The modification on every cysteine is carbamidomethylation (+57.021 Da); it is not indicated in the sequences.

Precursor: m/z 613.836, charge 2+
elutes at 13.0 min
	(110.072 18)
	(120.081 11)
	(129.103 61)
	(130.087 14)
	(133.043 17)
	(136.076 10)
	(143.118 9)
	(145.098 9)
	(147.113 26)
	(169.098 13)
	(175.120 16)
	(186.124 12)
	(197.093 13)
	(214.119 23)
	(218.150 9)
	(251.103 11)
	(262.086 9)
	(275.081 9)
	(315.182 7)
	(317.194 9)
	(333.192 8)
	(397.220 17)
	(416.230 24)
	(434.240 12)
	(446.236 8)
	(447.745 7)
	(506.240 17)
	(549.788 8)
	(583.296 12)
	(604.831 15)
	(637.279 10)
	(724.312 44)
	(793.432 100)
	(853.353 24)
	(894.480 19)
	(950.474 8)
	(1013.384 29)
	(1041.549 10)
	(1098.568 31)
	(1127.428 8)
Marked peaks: y7+ at 793.432 | y10+ at 1098.568 | b4-H2O+ at 416.230 | y8+ at 894.480 | imm(H) at 110.072 | y7++ at 397.220 | y1+ at 175.120 | prec-H2O++ at 604.831 | b2-NH3+ at 169.098 | y5+ at 583.296 | b2+ at 186.124 | b4+ at 434.240 | imm(F) at 120.081 | y9+ at 1041.549 | y3+ at 317.194 | y10++ at 549.788 | b3+ at 333.192 | y4+ at 446.236 | b3-H2O+ at 315.182 | y8++ at 447.745
Candidate sequences:
1. KGFTPLHEAAR (99%)
Chemical formula: C55H87N17O15
Monoisotopic mass: 1225.6568 Da
Share of listed intensity explained: 50%
Bond coverage: 8 of 10
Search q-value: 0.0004
Residues whose order the peaks leave open: P5-L6

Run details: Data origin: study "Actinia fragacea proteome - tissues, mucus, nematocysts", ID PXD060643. Organism(s): Actinia fragacea. Conditions of this sample: extract: SDT buffer protein extract, trypsin digest. Enzyme used for proteolysis: trypsin. Instrument and fragmentation method: Q Exactive HF, HCD.